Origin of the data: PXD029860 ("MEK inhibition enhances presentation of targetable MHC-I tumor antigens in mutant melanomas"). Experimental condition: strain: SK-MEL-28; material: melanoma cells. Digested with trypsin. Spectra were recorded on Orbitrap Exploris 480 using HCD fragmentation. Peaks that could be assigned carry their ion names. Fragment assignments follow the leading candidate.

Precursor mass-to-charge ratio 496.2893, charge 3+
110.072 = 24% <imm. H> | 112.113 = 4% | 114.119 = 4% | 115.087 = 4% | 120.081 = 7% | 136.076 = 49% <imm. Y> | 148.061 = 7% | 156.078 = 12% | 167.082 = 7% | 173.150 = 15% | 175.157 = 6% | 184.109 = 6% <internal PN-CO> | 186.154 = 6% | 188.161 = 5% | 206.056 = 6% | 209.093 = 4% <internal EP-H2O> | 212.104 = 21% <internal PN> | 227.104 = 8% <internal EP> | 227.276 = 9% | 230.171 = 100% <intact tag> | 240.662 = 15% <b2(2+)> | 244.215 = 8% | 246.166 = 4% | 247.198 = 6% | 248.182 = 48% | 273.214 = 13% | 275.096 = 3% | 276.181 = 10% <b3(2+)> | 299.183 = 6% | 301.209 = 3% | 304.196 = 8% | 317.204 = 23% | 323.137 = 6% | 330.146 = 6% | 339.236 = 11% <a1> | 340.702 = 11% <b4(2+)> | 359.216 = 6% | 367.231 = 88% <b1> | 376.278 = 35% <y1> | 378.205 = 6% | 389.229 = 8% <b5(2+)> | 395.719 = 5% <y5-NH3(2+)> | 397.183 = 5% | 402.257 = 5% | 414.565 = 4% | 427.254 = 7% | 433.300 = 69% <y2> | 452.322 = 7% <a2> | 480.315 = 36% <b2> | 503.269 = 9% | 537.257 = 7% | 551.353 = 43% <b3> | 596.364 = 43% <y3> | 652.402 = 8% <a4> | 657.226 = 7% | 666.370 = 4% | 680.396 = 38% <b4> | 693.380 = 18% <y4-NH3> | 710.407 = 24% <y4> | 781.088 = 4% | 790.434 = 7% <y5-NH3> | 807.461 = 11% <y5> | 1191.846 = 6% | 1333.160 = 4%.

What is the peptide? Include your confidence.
{"(tmt)-HIAEPNYGK(tmt)": "firm"}

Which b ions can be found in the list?
b1, b2, b3, b4 and b5.

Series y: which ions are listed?
y1, y2, y3, y4 and y5.

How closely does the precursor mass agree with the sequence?
With a calculated m/z of 496.2855, the error comes to +7.7 ppm.